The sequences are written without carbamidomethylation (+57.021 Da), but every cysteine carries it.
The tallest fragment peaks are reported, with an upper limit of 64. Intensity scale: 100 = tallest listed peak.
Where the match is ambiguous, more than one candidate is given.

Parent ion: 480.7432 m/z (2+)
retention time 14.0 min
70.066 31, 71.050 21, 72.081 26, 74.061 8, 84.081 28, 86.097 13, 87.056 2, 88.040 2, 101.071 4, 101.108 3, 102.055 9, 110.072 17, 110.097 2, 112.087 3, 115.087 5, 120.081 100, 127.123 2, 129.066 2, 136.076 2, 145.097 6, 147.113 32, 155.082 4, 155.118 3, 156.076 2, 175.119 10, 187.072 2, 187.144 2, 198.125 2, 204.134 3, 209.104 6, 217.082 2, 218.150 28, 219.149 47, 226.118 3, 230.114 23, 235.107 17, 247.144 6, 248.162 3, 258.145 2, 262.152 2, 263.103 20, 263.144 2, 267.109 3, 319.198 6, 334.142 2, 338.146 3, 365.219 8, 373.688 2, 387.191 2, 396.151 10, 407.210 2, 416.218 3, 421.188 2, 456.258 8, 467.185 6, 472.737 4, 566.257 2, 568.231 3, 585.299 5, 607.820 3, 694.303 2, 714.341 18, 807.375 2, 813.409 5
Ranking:
#1 FVEEHATK [0.99]
Chemical formula: C43H65N11O14 | Error: +0.6 ppm | Share of listed intensity explained: 57% | Bond coverage: 7 of 7 | Observed mass: 959.472 Da | Order not fixed by the main ion series: none
Matched peaks: 72.081 (imm V), 74.061 (imm T), 84.081 (imm K-NH3), 101.108 (imm K), 102.055 (imm E), 110.072 (imm H), 120.081 (imm F), 147.113 (y1), 209.104 (internal-HA), 219.149 (a2), 247.144 (b2), 248.162 (y2), 267.109 (internal-EH), 319.198 (y3), 338.146 (internal-EHA), 396.151 (internal-EEH), 407.210 (y7²⁺), 456.258 (y4), 585.299 (y5), 714.341 (y6), 813.409 (y7)

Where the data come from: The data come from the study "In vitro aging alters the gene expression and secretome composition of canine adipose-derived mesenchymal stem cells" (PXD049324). Source organism: Canis lupus familiaris. Sample conditions: strain: adipose-derived mesenchymal stem cells; material: secretome (conditioned culture medium); health: healthy donor; medium: serum-free DMEM low glucose, 48 h; extract: TCA/deoxycholate protein precipitation, trypsin digest. Protein digestion was performed with trypsin. Acquisition instrument: Q Exactive Plus.